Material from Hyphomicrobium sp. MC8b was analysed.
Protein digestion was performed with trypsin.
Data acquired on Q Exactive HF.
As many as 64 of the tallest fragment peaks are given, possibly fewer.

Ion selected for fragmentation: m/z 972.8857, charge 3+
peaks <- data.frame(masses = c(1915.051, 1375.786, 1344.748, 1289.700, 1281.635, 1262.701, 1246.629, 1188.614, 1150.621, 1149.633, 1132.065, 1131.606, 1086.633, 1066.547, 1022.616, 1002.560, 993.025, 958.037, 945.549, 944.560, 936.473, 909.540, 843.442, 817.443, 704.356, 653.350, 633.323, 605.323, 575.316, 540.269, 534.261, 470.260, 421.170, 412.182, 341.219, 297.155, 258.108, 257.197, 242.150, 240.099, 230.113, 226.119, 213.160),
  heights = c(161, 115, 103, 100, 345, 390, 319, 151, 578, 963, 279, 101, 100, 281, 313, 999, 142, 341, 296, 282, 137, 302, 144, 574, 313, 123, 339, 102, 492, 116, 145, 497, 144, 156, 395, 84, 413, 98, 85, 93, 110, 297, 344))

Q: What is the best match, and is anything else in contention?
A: VIQEYIKKPLAEELLFGKLENGGTVK
Certainty: firm, 99%
Alternatives: none close

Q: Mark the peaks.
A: 575.316 y(6); 704.356 y(7); 817.443 y(8); 945.549 y(9); 1002.560 y(10); 1149.633 y(11); 1262.701 y(12); 1375.786 y(13); 1915.051 y(18); 213.160 b(2); 341.219 b(3); 470.260 b(4); 633.323 b(5); 958.037 b(16)(2+); 1131.606 y(11)-H2O; 230.113 internal QE-CO; 240.099 internal QE-H2O; 242.150 internal IQ; 257.197 internal KK; 258.108 internal QE; 421.170 internal QEY; 540.269 internal PLAEE; 653.350 internal PLAEEL

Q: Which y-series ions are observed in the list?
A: y6, y7, y8, y9, y10, y11, y12, y13 and y18.

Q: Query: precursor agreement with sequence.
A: The calculated value is m/z 972.8863, and the resulting error is -0.7 ppm.

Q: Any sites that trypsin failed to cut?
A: The count is 2, after K7 and K18.

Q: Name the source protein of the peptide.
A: ATP-dependent Clp protease ATP-binding subunit ClpA (SAMN04488557_0959, A0A1I7N0T6, Hyphomicrobium facile), residues 714 to 739.